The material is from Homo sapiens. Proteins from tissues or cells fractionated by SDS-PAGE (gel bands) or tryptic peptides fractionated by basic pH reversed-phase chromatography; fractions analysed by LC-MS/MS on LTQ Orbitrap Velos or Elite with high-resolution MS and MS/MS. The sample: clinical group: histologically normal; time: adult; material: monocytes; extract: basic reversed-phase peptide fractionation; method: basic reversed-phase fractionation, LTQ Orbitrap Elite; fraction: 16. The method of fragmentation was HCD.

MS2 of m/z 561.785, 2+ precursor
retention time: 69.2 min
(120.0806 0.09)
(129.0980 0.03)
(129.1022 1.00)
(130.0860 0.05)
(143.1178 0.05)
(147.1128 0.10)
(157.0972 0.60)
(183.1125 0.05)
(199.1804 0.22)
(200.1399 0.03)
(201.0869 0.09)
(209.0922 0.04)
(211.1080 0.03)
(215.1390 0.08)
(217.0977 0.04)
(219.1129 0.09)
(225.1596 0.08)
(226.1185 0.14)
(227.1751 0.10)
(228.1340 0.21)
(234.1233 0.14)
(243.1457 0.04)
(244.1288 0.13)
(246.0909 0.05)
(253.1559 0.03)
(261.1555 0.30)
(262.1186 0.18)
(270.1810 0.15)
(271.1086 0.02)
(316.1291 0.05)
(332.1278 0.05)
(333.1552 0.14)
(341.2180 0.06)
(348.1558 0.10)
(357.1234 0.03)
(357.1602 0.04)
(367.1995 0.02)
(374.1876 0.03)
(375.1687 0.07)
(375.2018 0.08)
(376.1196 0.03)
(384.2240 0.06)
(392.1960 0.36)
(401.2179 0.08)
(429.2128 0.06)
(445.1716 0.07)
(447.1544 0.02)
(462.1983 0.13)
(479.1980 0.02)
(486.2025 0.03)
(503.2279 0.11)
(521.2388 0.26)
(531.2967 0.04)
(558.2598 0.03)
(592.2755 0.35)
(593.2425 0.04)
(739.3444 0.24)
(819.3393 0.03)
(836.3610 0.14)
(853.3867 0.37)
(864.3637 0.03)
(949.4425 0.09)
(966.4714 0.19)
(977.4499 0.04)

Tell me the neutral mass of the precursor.
1121.555 Da, calculated as (m/z − 1.00728) × 2.

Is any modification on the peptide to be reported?
Yes, specifically carbamylation on the N-terminus.

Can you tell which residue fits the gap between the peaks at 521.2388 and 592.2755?
The gap comes to 71.0367. The residue that fits is alanine (A), residue mass 71.0371.

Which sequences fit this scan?
1. [Carbamyl]-LLNFAEMNK (0.99)

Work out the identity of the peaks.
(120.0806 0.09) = imm(F)
(129.0980 0.03) = n/a
(129.1022 1.00) = a(1)
(130.0860 0.05) = y(1)-NH3
(143.1178 0.05) = n/a
(147.1128 0.10) = y(1)
(157.0972 0.60) = b(1)
(183.1125 0.05) = n/a
(199.1804 0.22) = n/a
(200.1399 0.03) = int LN-CO
(201.0869 0.09) = int AE
(209.0922 0.04) = n/a
(211.1080 0.03) = n/a
(215.1390 0.08) = n/a
(217.0977 0.04) = n/a
(219.1129 0.09) = int FA
(225.1596 0.08) = n/a
(226.1185 0.14) = n/a
(227.1751 0.10) = n/a
(228.1340 0.21) = int LN
(234.1233 0.14) = int NF-CO
(243.1457 0.04) = y(2)-H2O
(244.1288 0.13) = y(2)-NH3
(246.0909 0.05) = int MN
(253.1559 0.03) = n/a
(261.1555 0.30) = y(2)
(262.1186 0.18) = int NF
(270.1810 0.15) = b(2)
(271.1086 0.02) = n/a
(316.1291 0.05) = n/a
(332.1278 0.05) = int AEM
(333.1552 0.14) = int NFA
(341.2180 0.06) = n/a
(348.1558 0.10) = int FAE
(357.1234 0.03) = n/a
(357.1602 0.04) = n/a
(367.1995 0.02) = b(3)-NH3
(374.1876 0.03) = y(3)-H2O
(375.1687 0.07) = y(3)-NH3
(375.2018 0.08) = int LNF
(376.1196 0.03) = n/a
(384.2240 0.06) = b(3)
(392.1960 0.36) = y(3)
(401.2179 0.08) = n/a
(429.2128 0.06) = n/a
(445.1716 0.07) = n/a
(447.1544 0.02) = n/a
(462.1983 0.13) = int NFAE
(479.1980 0.02) = int FAEM
(486.2025 0.03) = n/a
(503.2279 0.11) = y(4)-H2O
(521.2388 0.26) = y(4)
(531.2967 0.04) = b(4)
(558.2598 0.03) = n/a
(592.2755 0.35) = y(5)
(593.2425 0.04) = n/a
(739.3444 0.24) = y(6)
(819.3393 0.03) = n/a
(836.3610 0.14) = y(7)-NH3
(853.3867 0.37) = y(7)
(864.3637 0.03) = n/a
(949.4425 0.09) = y(8)-NH3
(966.4714 0.19) = y(8)
(977.4499 0.04) = n/a

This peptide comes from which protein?
Vacuolar protein sorting-associated protein 35 (VPS35, Q96QK1), residues 184 to 192.

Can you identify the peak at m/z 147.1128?
The peak at m/z 147.1128 belongs to y(1), i.e. the last residue (K), charge 1+.